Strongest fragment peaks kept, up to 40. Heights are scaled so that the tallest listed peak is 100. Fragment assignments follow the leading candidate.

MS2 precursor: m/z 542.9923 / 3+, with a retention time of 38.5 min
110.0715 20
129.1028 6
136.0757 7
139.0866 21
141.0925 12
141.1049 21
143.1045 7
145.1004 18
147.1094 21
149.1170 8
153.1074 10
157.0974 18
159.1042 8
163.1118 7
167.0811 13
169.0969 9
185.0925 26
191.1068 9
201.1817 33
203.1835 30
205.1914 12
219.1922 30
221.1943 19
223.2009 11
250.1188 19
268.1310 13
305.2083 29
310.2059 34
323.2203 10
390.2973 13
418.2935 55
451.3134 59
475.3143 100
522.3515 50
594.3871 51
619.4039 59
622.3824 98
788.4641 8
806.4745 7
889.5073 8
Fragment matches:
- int(PS-CO), 157.0974
- int(PS-H2O), 167.0811
- int(PA), 169.0969
- int(PS), 185.0925
- tag ion, 305.2083
- y3^2, 310.2059
- a1, 390.2973
- b1, 418.2935
- y1, 451.3134
- b2, 475.3143
- y2, 522.3515
- a3, 594.3871
- y3, 619.4039
- b3, 622.3824
- b6-H2O, 889.5073
Likeliest peptide: [+304.2054]-IGFPSTTPAK[+304.2054], high, 99%
Elemental formula: C61[13C]14H123N17[15N]2O20 | Explained intensity: 63% | Backbone bonds with an ion: 6 of 9 | Observed mass: 1625.955 Da | Order not shown by the fragments: P4-T7

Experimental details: Material from Capra hircus was analysed. Experimental condition: strain: Anhui white goat; material: ovary; itraq mix: prepubertal and pubertal ovaries. Proteins were subjected to digestion with trypsin. Mass spectrometer used: Q Exactive HF.